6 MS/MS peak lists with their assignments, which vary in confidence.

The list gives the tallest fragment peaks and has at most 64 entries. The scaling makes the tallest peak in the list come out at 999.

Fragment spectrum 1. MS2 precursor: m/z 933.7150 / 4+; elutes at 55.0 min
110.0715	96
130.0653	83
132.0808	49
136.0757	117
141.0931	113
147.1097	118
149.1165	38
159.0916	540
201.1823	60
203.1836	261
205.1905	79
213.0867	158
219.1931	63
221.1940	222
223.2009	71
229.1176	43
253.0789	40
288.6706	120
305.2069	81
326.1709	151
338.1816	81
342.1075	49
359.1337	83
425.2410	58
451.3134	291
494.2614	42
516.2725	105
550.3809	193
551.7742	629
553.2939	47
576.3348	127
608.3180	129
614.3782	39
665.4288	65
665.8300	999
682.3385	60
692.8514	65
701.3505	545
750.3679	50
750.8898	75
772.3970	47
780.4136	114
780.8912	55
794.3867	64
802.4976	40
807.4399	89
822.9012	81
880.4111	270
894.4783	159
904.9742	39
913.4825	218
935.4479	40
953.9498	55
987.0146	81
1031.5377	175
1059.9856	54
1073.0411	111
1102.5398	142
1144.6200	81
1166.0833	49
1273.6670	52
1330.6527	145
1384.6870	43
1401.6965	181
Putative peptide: (+304.21)-RDFTYDLDAWGDFPDLVQELHNDDVK(+304.21)
Confidence: secure, 99%
Fragment annotation: y1 at 451.3134, y2 at 550.3809, y5 at 894.4783, y6 at 1031.5377, y6^2 at 516.2725, y7 at 1144.6200, y8 at 1273.6670, y10^2 at 750.8898, y11^2 at 807.4399, y13^2 at 913.4825, y14^2 at 987.0146, y16^2 at 1073.0411, b2 at 576.3348, b2^2 at 288.6706, b5^2 at 494.2614, b6 at 1102.5398, b6^2 at 551.7742, b7^2 at 608.3180, b8 at 1330.6527, b8^2 at 665.8300, b9 at 1401.6965, b9^2 at 701.3505, b10^2 at 794.3867, b11^2 at 822.9012, b12^2 at 880.4111, b13^2 at 953.9498, b15^2 at 1059.9856, y13-NH3^2 at 904.9742, int PD at 213.0867, int DL at 229.1176, int PDL at 326.1709, int WGD at 359.1337, int PDLV at 425.2410, int PDLVQ at 553.2939, int PDLVQE at 682.3385, immonium H at 110.0715, immonium Y at 136.0757, immonium W at 159.0916

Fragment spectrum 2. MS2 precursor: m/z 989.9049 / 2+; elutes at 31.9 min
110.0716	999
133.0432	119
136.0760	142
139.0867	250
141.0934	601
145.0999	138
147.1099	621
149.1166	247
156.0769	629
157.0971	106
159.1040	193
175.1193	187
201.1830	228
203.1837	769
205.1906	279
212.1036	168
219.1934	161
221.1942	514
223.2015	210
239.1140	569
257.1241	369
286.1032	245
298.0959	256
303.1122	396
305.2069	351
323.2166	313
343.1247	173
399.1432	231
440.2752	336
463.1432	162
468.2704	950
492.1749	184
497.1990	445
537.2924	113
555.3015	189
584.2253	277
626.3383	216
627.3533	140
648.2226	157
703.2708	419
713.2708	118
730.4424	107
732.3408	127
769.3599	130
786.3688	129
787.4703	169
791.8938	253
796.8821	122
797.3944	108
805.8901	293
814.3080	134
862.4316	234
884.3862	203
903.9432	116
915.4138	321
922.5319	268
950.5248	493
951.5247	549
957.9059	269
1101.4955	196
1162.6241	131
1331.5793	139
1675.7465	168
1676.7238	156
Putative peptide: (+304.21)-YSAC(+57.02)EWTEGQC(+57.02)H(+15.99)M
Confidence: favoured, 70%
Not ruled out: (+304.21)-YSAC(+57.02)EWTEGQC(+57.02)HM(+15.99) - outside chance, 25%
The fragments leave the site open.
Fragment annotation (top candidate): y2 at 303.1122, y3 at 463.1432, y5 at 648.2226, b1 at 468.2704, b2 at 555.3015, b3 at 626.3383, b4 at 786.3688, b5 at 915.4138, b6 at 1101.4955, b8 at 1331.5793, b11 at 1676.7238, b2-H2O at 537.2924, a1 at 440.2752, immonium H at 110.0716, immonium C(cam) at 133.0432, immonium Y at 136.0760

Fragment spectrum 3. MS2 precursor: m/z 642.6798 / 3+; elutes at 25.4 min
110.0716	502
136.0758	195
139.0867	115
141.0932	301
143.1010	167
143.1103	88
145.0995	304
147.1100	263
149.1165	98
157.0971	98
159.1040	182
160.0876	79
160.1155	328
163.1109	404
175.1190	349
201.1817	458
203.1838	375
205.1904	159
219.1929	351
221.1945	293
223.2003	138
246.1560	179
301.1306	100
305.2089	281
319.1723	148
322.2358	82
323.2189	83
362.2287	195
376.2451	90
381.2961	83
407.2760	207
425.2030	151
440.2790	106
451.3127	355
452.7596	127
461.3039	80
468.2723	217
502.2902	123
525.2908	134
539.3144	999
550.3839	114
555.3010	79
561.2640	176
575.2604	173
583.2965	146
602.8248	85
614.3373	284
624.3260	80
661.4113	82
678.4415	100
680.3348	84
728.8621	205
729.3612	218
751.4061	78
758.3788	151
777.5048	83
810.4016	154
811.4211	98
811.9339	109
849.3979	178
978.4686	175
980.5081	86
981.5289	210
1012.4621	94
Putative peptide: (+304.21)-YHEDYHVQVK(+304.21)
Confidence: secure, 99%
Fragment annotation: y1 at 451.3127, y2 at 550.3839, y3 at 678.4415, y4 at 777.5048, y6^2 at 539.3144, b1 at 468.2723, b4 at 849.3979, b4^2 at 425.2030, b5 at 1012.4621, b6^2 at 575.2604, y3-NH3 at 661.4113, b9-H2O^2 at 729.3612, a1 at 440.2790, immonium H at 110.0716, immonium Y at 136.0758, tag ion at 305.2089

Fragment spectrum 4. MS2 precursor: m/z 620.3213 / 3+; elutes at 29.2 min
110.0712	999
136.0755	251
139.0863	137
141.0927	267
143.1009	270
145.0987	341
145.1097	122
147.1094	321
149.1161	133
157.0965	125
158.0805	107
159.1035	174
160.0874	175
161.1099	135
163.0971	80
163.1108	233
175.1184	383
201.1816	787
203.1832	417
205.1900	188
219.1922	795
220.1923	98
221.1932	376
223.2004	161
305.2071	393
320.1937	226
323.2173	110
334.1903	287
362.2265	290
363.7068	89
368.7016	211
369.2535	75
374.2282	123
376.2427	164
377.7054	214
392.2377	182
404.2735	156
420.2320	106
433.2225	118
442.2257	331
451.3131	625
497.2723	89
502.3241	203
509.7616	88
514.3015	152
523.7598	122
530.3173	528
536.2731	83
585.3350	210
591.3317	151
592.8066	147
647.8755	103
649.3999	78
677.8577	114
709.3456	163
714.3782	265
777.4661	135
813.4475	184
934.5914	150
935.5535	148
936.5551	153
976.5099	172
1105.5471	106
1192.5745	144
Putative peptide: (+304.21)-GPAHSEYVEAPLER
Confidence: secure, 99%
Fragment annotation: y1 at 175.1184, y4 at 514.3015, y5 at 585.3350, y6 at 714.3782, y7 at 813.4475, y8 at 976.5099, y9 at 1105.5471, y10 at 1192.5745, b3 at 530.3173, b4^2 at 334.1903, b5^2 at 377.7054, b6^2 at 442.2257, b7^2 at 523.7598, y4-NH3 at 497.2723, b5-H2O^2 at 368.7016, b6-H2O^2 at 433.2225, a3 at 502.3241, immonium H at 110.0712, immonium Y at 136.0755

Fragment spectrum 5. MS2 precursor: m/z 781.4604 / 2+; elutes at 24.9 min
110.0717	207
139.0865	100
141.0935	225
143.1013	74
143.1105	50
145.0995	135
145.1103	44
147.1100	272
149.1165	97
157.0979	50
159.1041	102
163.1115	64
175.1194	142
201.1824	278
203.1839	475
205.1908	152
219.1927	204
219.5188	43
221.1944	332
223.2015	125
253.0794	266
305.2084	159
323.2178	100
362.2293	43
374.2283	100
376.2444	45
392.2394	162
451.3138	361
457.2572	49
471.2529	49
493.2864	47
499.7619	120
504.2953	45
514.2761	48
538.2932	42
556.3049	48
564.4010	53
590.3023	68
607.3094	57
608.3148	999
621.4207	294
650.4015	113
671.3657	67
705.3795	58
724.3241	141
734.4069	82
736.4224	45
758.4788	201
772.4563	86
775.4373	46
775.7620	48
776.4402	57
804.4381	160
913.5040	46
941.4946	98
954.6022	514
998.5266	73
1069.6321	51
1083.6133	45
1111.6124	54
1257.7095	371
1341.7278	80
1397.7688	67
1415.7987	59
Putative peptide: (+304.21)-STDPVHGLK(+304.21)
Confidence: secure, 99%
Fragment annotation: y1 at 451.3138, y2 at 564.4010, y3 at 621.4207, y4 at 758.4788, y6 at 954.6022, y7 at 1069.6321, b1 at 392.2394, b2 at 493.2864, b3 at 608.3148, b4 at 705.3795, b5 at 804.4381, b6 at 941.4946, b6^2 at 471.2529, b7 at 998.5266, b7^2 at 499.7619, b8 at 1111.6124, b8^2 at 556.3049, b3-H2O at 590.3023, a5 at 776.4402, a6 at 913.5040, a8 at 1083.6133, p-H2O^2 at 772.4563, int PVHGL at 504.2953, immonium H at 110.0717

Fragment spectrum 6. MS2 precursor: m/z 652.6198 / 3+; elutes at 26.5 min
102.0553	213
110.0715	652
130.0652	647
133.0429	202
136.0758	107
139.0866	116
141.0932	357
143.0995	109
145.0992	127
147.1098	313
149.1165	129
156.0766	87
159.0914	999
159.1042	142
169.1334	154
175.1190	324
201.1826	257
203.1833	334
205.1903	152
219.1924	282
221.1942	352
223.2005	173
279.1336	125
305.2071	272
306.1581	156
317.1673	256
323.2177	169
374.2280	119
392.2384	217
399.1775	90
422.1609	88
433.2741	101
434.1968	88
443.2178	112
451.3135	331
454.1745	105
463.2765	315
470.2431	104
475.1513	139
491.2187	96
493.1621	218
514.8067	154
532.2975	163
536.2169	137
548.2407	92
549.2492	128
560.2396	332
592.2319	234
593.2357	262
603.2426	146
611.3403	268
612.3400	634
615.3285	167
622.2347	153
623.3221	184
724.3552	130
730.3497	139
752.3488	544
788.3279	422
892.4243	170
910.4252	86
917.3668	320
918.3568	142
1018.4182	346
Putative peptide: (+304.21)-SAC(+57.02)EWTEGQC(+57.02)HMR
Confidence: secure, 99%
Fragment annotation: y1 at 175.1190, y2 at 306.1581, y3 at 443.2178, y4 at 603.2426, y6 at 788.3279, y7 at 917.3668, y8 at 1018.4182, b1 at 392.2384, b2 at 463.2765, b3 at 623.3221, b4 at 752.3488, a4 at 724.3552, immonium E at 102.0553, immonium H at 110.0715, immonium C(cam) at 133.0429, immonium W at 159.0914

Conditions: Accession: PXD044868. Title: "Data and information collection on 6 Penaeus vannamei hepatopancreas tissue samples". Sample: Penaeus vannamei. Experimental condition: material: hepatopancreas; treatment: white spot syndrome virus infection; time: 12 h post infection. Cleavage enzyme: trypsin. For these measurements the instrument was Q Exactive HF.